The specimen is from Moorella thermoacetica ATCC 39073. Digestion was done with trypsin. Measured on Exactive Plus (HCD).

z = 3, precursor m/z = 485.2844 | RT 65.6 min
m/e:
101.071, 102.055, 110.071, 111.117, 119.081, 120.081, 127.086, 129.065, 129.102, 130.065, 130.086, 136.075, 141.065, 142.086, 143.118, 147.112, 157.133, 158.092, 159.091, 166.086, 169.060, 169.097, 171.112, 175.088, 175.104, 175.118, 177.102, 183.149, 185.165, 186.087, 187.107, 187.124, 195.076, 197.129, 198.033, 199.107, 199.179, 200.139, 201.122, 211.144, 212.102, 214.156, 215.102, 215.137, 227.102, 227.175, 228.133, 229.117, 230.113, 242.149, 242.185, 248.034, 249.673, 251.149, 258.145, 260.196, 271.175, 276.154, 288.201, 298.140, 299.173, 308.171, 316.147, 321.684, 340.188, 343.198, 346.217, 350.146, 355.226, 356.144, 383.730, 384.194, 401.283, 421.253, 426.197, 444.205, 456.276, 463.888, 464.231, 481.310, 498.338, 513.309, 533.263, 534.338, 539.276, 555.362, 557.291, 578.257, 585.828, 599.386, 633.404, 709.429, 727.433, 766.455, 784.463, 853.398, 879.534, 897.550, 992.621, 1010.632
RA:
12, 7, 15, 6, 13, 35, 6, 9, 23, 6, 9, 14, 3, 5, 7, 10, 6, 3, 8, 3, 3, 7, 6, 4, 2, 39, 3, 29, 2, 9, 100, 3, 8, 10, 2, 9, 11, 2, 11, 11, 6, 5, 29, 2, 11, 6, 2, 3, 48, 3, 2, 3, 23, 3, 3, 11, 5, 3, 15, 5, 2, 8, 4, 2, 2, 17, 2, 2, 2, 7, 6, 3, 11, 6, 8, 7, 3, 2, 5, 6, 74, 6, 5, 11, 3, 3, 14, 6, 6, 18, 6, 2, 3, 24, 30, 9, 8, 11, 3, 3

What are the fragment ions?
[(175.118, "y1"), (288.201, "y2"), (401.283, "y3"), (498.338, "y4"), (249.673, "y4^2"), (599.386, "y5"), (784.463, "y7"), (897.550, "y8"), (1010.632, "y9"), (215.102, "b2"), (316.147, "b3"), (444.205, "b4"), (557.291, "b5"), (158.092, "y1-NH3"), (271.175, "y2-NH3"), (481.310, "y4-NH3"), (709.429, "y6-H2O"), (766.455, "y7-H2O"), (383.730, "y7-H2O^2"), (879.534, "y8-H2O"), (992.621, "y9-H2O"), (298.140, "b3-H2O"), (426.197, "b4-H2O"), (539.276, "b5-H2O"), (187.107, "a2"), (143.118, "internal IG-CO"), (171.112, "internal IG"), (183.149, "internal PI-CO"), (186.087, "internal GQ"), (199.107, "internal TP"), (199.179, "internal LI-CO"), (201.122, "internal VT"), (211.144, "internal PI"), (212.102, "internal TQ-H2O"), (214.156, "internal QL-CO"), (227.175, "internal LI"), (230.113, "internal TQ"), (242.149, "internal QL"), (299.173, "internal IGQ"), (343.198, "internal TQL"), (456.276, "internal TQLI"), (101.071, "immonium Q")]

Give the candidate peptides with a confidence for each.
- DVTQLIGQTPILR 99%

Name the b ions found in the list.
b2, b3, b4 and b5.

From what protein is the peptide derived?
Cysteine synthase (Moth_1706, Q2RHT1), residues 6 to 18 (other genes whose proteins hold it: 1).

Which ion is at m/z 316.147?
The annotation at m/z 316.147 is b3, which stands for the first 3 residues (DVT), charge 1+.